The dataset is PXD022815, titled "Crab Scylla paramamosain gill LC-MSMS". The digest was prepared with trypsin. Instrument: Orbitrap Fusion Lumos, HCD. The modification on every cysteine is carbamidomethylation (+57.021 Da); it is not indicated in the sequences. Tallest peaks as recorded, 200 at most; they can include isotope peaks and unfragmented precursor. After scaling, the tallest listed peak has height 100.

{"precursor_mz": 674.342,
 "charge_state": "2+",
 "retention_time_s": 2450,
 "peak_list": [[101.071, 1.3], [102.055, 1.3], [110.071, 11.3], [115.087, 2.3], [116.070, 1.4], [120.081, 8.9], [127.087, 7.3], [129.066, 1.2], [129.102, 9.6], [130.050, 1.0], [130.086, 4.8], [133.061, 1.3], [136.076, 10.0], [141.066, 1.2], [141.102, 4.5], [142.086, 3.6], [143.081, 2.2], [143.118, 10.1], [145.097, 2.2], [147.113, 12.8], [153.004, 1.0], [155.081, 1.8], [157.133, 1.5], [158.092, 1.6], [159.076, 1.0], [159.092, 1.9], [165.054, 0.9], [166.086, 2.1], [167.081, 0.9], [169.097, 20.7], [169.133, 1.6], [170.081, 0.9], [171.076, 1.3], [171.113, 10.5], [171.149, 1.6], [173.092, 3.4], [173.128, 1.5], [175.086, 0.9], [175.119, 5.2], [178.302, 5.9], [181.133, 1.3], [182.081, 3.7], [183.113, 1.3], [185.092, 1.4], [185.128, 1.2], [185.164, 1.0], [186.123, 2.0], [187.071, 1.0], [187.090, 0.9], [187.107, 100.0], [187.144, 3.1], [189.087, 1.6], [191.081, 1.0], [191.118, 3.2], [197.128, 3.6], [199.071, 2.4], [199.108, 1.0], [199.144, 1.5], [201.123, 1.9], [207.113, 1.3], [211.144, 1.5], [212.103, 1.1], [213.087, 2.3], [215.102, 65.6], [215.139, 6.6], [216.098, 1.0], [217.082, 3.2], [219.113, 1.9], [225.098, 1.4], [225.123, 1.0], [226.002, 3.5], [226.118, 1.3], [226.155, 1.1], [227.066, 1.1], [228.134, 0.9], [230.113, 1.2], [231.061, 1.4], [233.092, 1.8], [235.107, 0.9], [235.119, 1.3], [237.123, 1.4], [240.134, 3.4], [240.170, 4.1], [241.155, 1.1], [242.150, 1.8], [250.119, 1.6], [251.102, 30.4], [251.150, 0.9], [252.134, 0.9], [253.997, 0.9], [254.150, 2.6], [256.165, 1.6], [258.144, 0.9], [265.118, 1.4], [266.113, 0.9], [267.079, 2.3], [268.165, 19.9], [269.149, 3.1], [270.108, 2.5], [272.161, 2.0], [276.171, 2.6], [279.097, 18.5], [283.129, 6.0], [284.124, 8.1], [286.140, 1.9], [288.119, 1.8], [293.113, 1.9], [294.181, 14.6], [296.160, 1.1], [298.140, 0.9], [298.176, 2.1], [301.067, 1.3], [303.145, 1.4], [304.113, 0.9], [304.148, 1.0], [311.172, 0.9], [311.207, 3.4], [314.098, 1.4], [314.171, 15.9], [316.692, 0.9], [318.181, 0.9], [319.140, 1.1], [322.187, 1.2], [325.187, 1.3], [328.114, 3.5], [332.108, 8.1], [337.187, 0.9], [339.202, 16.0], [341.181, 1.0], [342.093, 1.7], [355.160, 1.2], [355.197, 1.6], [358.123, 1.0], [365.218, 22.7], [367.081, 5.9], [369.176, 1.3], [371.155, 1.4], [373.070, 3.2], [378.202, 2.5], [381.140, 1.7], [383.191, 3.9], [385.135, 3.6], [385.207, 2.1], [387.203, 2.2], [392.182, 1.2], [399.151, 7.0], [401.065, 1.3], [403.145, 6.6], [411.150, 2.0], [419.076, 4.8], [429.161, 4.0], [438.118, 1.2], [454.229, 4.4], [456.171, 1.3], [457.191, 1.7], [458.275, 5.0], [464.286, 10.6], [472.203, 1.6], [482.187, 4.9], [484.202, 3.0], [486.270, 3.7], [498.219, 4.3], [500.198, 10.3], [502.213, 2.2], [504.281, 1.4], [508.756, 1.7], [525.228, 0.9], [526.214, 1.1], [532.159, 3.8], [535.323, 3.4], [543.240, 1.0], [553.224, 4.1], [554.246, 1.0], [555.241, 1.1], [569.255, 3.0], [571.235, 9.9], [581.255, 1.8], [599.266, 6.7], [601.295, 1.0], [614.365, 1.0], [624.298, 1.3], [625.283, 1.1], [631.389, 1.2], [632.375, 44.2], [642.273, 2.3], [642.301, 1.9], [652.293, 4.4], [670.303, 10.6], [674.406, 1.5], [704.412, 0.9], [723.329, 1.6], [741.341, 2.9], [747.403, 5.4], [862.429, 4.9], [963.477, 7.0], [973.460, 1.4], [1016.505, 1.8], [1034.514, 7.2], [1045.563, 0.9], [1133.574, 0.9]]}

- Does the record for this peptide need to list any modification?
  None.

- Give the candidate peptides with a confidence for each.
  DVVATDDPAVAFK
Confidence: firm

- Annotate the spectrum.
  147.11 = y1, 294.18 = y2, 365.22 = y3, 464.29 = y4, 535.32 = y5, 632.38 = y6, 316.69 = y6^2, 747.40 = y7, 862.43 = y8, 963.48 = y9, 1034.51 = y10, 1133.57 = y11, 215.10 = b2, 314.17 = b3, 385.21 = b4, 129.10 = y1-H2O, 130.09 = y1-NH3, 276.17 = y2-H2O, 1016.51 = y10-H2O, 508.76 = y10-H2O^2, 296.16 = b3-H2O, 187.11 = a2, 141.10 = int PA-CO, 143.12 = int VA-CO, 145.10 = int AT-CO, 155.08 = int AT-H2O, 169.10 = int PA, 171.11 = int VA, 171.15 = int VV-CO, 173.09 = int AT, 185.09 = int DP-CO, 189.09 = int TD-CO, 191.12 = int AF-CO, 199.07 = int TD-H2O, 199.14 = int VV, 213.09 = int DP, 217.08 = int TD, 219.11 = int AF, 231.06 = int DD, 242.15 = int AVA, 254.15 = int VAT-H2O, 268.17 = int PAV, 270.11 = int ATD-H2O, 272.16 = int VAT, 284.12 = int DPA, 288.12 = int ATD, 314.10 = int TDD-H2O, 318.18 = int VAF, 328.11 = int DDP, 332.11 = int TDD, 339.20 = int PAVA, 383.19 = int DPAV, 399.15 = int DDPA, 403.15 = int ATDD, 429.16 = int TDDP, 486.27 = int PAVAF, 120.08 = F immonium

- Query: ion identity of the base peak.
  m/z 187.107 corresponds to a2, i.e. the first 2 residues (DV), charge 1+, minus CO.

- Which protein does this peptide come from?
  Malate dehydrogenase (O3P69_013232, A0AAW0TZ56), residues 67 to 79.

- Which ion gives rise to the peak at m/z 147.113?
  m/z 147.113 is due to y1, that is, the last residue (K), charge 1+.

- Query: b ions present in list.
  b2, b3 and b4.